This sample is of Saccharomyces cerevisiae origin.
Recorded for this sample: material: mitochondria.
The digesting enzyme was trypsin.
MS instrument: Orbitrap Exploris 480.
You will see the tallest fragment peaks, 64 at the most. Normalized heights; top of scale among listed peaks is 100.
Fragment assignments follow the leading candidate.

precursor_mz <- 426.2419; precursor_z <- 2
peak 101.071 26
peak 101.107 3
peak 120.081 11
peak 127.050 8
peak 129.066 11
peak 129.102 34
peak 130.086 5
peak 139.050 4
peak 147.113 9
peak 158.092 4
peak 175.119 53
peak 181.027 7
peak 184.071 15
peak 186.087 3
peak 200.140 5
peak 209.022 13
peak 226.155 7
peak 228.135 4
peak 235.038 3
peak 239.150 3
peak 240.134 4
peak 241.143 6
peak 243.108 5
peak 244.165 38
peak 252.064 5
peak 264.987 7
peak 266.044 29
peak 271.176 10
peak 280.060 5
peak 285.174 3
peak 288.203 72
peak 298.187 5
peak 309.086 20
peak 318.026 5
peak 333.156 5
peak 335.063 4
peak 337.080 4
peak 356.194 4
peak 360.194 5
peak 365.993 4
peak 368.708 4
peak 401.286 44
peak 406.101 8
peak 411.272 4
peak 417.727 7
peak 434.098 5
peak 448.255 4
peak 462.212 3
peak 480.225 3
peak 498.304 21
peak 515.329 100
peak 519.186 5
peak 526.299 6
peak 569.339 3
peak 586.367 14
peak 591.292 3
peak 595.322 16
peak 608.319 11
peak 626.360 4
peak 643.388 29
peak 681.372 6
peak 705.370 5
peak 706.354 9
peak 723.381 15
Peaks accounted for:
- 101.071: imm. Q
- 101.107: a1
- 120.081: imm. F
- 129.102: y1-H2O
- 130.086: y1-NH3
- 147.113: y1
- 226.155: y2-H2O
- 239.150: b2-H2O
- 240.134: b2-NH3
- 244.165: y2
- 417.727: p-NH3 2+
- 448.255: y4
- 591.292: b5-NH3
- 595.322: y5
- 608.319: b5
- 705.370: b6
- 706.354: y6-NH3
- 723.381: y6
Top hit: KQFGFPK, 0.99
Share of listed intensity explained: 26% | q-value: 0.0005 | Organism: Saccharomyces cerevisiae